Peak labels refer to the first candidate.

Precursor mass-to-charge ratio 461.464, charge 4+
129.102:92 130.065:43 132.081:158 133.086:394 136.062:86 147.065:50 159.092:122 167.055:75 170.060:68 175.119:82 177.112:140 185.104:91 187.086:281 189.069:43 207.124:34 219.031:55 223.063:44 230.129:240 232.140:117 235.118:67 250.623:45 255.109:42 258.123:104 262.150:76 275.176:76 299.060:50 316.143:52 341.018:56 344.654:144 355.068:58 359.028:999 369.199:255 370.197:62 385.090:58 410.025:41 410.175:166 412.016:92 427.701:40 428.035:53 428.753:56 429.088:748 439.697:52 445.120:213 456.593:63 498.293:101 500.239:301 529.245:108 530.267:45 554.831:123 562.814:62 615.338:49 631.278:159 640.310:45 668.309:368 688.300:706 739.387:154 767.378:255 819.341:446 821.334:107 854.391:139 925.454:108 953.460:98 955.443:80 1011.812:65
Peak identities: y(1) +R = 175.119, y(2) +G = 232.140, y(3) +H = 369.199, y(3)(2+) = 185.104, y(4) +M = 500.239, y(4)(2+) = 250.623, y(5) +M = 631.278, y(5)(2+) = 316.143, y(6) +G = 688.300, y(6)(2+) = 344.654, y(7) +M = 819.341, y(7)(2+) = 410.175, b(2) +AW = 258.123, b(4) +DR = 529.245, a(2) = 230.129, imm W = 159.092
Proposed sequence: AWDRPAGGGGVMGMMHGR (99%)
Modifications: none
Calculated monoisotopic mass: 1841.8236 Da
Intensity explained: 33%
Residues the ladder does not order: A1-W2, D3-R4, P5-V11

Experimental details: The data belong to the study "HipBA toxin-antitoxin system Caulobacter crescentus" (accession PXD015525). Origin (species): Caulobacter vibrioides NA1000. Experimental condition: strain: NA1000; material: cells; genotype: wild type; time: exponential phase; medium: PYE; extract: SCX fraction, IMAC phosphopeptide enrichment. Digested with trypsin. Acquisition details: instrument Q Exactive, fragmentation HCD.